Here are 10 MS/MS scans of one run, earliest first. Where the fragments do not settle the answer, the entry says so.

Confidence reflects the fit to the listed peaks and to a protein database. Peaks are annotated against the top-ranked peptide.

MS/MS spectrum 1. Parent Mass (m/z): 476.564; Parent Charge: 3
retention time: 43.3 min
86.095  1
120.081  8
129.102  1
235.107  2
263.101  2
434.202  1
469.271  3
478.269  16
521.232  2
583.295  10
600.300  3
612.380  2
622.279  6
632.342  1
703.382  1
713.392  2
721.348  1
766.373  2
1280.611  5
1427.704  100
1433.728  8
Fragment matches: 766.373 is y6, 583.295 is y10++, 1280.611 is y11, 263.101 is b2, 129.102 is y1-H2O, 235.107 is a2, 86.095 is Imm-L/I, 120.081 is Imm-F
Possible sequences:
  FDAAEKDYNLNK (confidence 90%)
Residues the ladder does not order: A3-K6, D7-K12

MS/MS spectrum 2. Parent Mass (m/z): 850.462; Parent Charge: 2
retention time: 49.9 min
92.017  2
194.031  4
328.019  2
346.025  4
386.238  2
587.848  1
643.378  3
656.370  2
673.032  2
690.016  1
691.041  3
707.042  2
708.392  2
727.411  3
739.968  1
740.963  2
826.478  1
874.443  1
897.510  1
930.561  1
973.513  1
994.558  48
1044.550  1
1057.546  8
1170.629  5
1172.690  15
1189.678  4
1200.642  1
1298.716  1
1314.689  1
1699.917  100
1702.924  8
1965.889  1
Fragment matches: 386.238 is y4, 656.370 is y7, 727.411 is y8, 826.478 is y9, 897.510 is y10, 1057.546 is y11, 1170.629 is y12, 1298.716 is y13, 643.378 is b6, 874.443 is b8, 973.513 is b9, 1044.550 is b10, 1200.642 is b12, 1314.689 is b13, 1699.917 is prec
Possible sequences:
  TTAQKIC(+57.02)AVAGVNPAAK (confidence 90%)
From protein: Small ribosomal subunit protein uS13 (rpsM, E2RY63)
Residues the ladder does not order: T1-Q4, G11-V12, P14-K17

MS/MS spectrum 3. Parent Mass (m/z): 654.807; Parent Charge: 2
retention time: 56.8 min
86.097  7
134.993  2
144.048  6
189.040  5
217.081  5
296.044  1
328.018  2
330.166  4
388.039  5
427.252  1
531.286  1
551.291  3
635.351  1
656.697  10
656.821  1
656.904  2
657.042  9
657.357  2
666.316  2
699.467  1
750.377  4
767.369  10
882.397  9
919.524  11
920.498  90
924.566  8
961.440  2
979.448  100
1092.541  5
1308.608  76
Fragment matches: 551.291 is y4, 666.316 is y5, 767.369 is y6, 882.397 is y7, 979.448 is y8, 1092.541 is y9, 217.081 is b2, 330.166 is b3, 961.440 is y8-H2O, 1308.608 is prec, 86.097 is Imm-L/I
Possible sequences:
  TDLPDTDFTQR (confidence 99%)
From protein: 33 kDa chaperonin (hslO, C3K4J4)
Residues the ladder does not order: T1-D2, F8-R11

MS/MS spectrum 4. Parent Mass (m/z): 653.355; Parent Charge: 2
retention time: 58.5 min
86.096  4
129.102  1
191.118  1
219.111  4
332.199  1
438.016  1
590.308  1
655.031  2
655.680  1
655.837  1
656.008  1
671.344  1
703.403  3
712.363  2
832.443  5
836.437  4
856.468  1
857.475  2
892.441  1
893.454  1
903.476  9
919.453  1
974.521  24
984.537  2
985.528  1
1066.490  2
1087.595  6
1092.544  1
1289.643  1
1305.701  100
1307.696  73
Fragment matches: 590.308 is y5, 703.403 is y6, 832.443 is y7, 903.476 is y8, 974.521 is y9, 1087.595 is y10, 219.111 is b2, 332.199 is b3, 129.102 is y1-H2O, 191.118 is a2, 1305.701 is prec, 86.096 is Imm-L/I
Possible sequences:
  AFIAAEIEDAKK (confidence 99%)
Residues the ladder does not order: A1-F2, E8-K12

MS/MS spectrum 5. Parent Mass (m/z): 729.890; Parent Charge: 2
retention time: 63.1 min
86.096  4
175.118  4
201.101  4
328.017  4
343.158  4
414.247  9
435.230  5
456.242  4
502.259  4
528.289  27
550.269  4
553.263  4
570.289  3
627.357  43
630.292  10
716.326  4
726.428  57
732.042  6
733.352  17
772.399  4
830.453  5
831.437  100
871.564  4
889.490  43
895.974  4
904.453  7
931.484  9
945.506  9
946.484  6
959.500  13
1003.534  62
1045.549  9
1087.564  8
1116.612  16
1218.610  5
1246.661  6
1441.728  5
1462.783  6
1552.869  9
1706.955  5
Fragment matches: 175.118 is y1, 414.247 is y4, 528.289 is y5, 627.357 is y6, 726.428 is y7, 889.490 is y8, 1003.534 is y9, 1116.612 is y10, 343.158 is b4, 456.242 is b5, 570.289 is b6, 733.352 is b7, 931.484 is b9, 553.263 is b6-NH3, 716.326 is b7-NH3, 86.096 is Imm-L/I
Possible sequences:
  AAAELNYVVNPAAR (confidence 99%)
Residues the ladder does not order: A1-E4, P11-A13

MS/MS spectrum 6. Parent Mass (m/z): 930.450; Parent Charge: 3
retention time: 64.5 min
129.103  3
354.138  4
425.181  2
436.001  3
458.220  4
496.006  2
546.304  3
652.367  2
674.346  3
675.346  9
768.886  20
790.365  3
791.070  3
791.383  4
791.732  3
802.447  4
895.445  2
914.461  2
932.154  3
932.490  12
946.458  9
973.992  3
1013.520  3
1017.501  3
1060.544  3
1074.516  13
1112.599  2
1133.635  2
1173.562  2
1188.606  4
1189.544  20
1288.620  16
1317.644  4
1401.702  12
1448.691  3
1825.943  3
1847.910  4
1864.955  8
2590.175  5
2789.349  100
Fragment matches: 546.304 is y6, 674.346 is y7, 802.447 is y8, 1060.544 is y10, 1188.606 is y11, 1317.644 is y12, 1448.691 is y13, 1173.562 is y21++, 2590.175 is y23, 914.461 is y9-NH3, 2789.349 is prec
Possible sequences:
  AKDENDSLQLNLMEQEEKQGATAAR (confidence 90%)
Residues the ladder does not order: A1-K2, D3-E4, N5-L12, G20-R25
Apparently also in the isolation window: ENTIIVDGAGVDGDIQSR [z=2] - 675.346 is y6, 946.458 is y9, 1017.501 is y10, 1074.516 is y11, 1189.544 is y12, 1288.620 is y13, 1401.702 is y14

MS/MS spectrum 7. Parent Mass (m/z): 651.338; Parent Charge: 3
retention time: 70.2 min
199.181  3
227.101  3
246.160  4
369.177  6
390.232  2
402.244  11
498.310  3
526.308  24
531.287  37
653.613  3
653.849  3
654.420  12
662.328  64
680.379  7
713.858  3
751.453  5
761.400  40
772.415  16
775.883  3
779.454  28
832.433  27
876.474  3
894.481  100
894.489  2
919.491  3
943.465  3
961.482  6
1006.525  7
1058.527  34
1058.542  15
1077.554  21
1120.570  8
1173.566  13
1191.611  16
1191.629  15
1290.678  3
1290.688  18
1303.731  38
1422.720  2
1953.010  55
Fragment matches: 246.160 is y2, 402.244 is y4, 531.287 is y5, 662.328 is y6, 761.400 is y7, 832.433 is y8, 961.482 is y9, 1058.527 is y10, 1173.566 is y11, 713.858 is y14++, 526.308 is b4, 680.379 is b6, 779.454 is b7, 390.232 is b7++, 894.481 is b8, 1120.570 is b10, 1191.611 is b11, 1290.678 is b12, 775.883 is b14++, 943.465 is y9-H2O, 876.474 is b8-H2O, 751.453 is a7, 227.101 is internal-PE, 369.177 is internal-PGVD
Possible sequences:
  LRQQPGVDPEAVMEGVAR (confidence 99%)
Residues the ladder does not order: L1-Q4, P5-G6, G15-V16, A17-R18

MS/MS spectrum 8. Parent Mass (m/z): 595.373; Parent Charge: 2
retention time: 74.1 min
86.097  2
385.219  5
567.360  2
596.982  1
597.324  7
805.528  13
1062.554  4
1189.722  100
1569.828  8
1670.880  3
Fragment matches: 805.528 is y7, 385.219 is b3, 86.097 is Imm-L/I
Possible sequences:
  RLDPLLPIPR (confidence 60%)

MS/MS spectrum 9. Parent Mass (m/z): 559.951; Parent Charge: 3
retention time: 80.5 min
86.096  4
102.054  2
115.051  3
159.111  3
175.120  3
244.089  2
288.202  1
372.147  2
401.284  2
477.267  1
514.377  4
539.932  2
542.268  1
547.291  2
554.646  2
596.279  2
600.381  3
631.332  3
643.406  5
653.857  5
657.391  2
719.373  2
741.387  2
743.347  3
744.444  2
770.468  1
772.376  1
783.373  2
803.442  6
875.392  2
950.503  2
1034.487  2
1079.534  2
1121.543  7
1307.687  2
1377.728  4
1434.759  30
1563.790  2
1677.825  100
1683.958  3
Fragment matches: 175.120 is y1, 288.202 is y2, 401.284 is y3, 514.377 is y4, 643.406 is y5, 803.442 is y6, 950.503 is y7, 1079.534 is y8, 653.857 is y10++, 1377.728 is y11, 1434.759 is y12, 1563.790 is y13, 115.051 is b2, 244.089 is b3, 372.147 is b5, 875.392 is b9, 743.347 is b14-H2O++, 1677.825 is prec, 86.096 is Imm-L/I, 102.054 is Imm-E
Possible sequences:
  GGEGAAREFC(+57.02)ELILR (confidence 99%)
Residues the ladder does not order: A6-R7

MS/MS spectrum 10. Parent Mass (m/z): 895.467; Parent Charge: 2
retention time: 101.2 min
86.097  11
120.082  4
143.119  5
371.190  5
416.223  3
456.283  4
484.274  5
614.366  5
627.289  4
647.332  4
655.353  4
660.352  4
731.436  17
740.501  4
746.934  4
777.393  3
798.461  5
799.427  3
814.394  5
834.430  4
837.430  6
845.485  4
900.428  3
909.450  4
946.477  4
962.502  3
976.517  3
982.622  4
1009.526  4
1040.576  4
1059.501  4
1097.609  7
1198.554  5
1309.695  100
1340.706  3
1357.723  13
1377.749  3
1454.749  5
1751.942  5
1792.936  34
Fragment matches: 731.436 is y7, 845.485 is y8, 976.517 is y9, 1357.723 is y13, 814.394 is b8, 1059.501 is b10, 1454.749 is b14, 1340.706 is y13-NH3, 627.289 is b6-NH3, 143.119 is a2, 614.366 is internal-PGKIFA, 86.097 is Imm-L/I, 120.082 is Imm-F
Possible sequences:
  AVFDPNGIMNPGKIFAV (confidence 90%)
Residues the ladder does not order: A1-D4, P5-I8, P11-I14, F15-V17

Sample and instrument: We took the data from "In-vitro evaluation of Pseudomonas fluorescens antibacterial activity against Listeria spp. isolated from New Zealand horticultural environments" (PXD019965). The sample comes from Pseudomonas fluorescens. The sample: material: cells; medium: BHI broth; time: 24 h growth; extract: whole-cell lysate, tryptic digest. Peptides were produced with trypsin as the protease. The peptides were measured on TripleTOF 6600.